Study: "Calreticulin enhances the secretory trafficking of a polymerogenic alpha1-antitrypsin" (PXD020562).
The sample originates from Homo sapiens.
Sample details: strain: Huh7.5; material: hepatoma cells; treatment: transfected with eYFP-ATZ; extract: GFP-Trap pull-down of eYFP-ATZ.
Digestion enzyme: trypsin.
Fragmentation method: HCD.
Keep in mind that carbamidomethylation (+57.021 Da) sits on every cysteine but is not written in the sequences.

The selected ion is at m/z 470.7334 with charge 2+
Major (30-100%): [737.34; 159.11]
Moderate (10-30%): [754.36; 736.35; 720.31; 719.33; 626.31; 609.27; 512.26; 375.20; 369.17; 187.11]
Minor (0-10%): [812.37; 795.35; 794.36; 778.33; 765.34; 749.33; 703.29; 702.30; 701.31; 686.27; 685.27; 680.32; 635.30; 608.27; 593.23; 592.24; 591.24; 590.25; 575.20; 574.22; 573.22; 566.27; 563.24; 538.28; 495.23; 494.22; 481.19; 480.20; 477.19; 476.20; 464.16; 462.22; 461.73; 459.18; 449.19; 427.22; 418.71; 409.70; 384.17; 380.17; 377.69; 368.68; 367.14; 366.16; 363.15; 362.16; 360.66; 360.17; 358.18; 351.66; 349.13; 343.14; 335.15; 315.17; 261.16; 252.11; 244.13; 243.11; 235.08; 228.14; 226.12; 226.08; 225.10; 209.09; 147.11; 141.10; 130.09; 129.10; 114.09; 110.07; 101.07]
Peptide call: SVQNHNNK [secure]
Formula: C37H61N15O14
Theoretical neutral mass: 939.4522 Da
Mass error: +0.0 ppm
Explained intensity: 67%
Cleavages seen: 7 of 7
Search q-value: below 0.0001
Neutral mass: 939.452 Da
What each peak is: 159.11 a(2) | 737.34 y(6)-NH3 | 754.36 y(6) | 626.31 y(5) | 369.17 y(6)-NH3++ | 187.11 b(2) | 512.26 y(4) | 375.20 y(3) | 129.10 y(1)-H2O | 101.07 Imm-Q | 252.11 internal NH | 147.11 y(1) | 495.23 y(4)-NH3 | 427.22 y(7)++ | 377.69 y(6)++ | 366.16 internal NHN | 462.22 precursor-NH3++ | 261.16 y(2) | 380.17 internal QNH | 315.17 b(3) | 110.07 Imm-H | 130.09 y(1)-NH3 | 358.18 y(3)-NH3 | 538.28 a(5) | 494.22 internal QNHN | 243.11 internal QN | 680.32 b(6) | 794.36 b(7) | 566.27 b(5) | 228.14 internal VQ | 244.13 y(2)-NH3 | 418.71 y(7)-NH3++ | 480.20 internal NHNN | 461.73 precursor-H2O++